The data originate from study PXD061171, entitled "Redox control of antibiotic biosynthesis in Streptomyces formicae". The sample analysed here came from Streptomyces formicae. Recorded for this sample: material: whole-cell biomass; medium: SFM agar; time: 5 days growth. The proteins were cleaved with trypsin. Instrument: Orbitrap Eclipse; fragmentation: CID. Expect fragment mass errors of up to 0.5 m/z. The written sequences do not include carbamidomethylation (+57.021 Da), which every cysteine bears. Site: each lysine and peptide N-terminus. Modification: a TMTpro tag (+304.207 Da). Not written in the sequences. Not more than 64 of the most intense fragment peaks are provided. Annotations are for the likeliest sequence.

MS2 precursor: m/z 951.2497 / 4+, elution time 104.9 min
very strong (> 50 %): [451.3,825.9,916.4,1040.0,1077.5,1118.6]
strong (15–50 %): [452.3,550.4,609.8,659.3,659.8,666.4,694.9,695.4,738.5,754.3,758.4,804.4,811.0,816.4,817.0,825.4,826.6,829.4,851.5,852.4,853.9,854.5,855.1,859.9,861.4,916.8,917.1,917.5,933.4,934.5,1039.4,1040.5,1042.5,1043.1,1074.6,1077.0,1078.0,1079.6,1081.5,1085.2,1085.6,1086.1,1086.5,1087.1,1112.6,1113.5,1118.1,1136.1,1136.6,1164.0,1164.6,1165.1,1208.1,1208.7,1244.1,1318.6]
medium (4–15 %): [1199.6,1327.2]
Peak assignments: 451.3: y1+ +K | 550.4: y2+ +V | 851.5: y5+ +DDA | 825.4: y13++ | 1042.5: y17++ | 1086.1: y18++ +S | 1136.1: y19++ +V | 1164.6: y20++ +G | 1208.1: y21++ +S | 804.4: b5+ | 1077.5: b19++ | 1327.2: b24++ | 452.3: y1+ M+1 | 852.4: y5+ M+1
First choice: VDGEVLEDGVASGVSYTIGSGELLEGIDDAVK
Match probability: 90%
Molecular formula: C153[13C]14H271N35[15N]4O60; Matched intensity: 24%; Precursor neutral mass: 3800.970 Da; Residues the ladder does not order: V1-V5, L6-A11, Y16-G19, S20-L24, E25-I27, D28-A30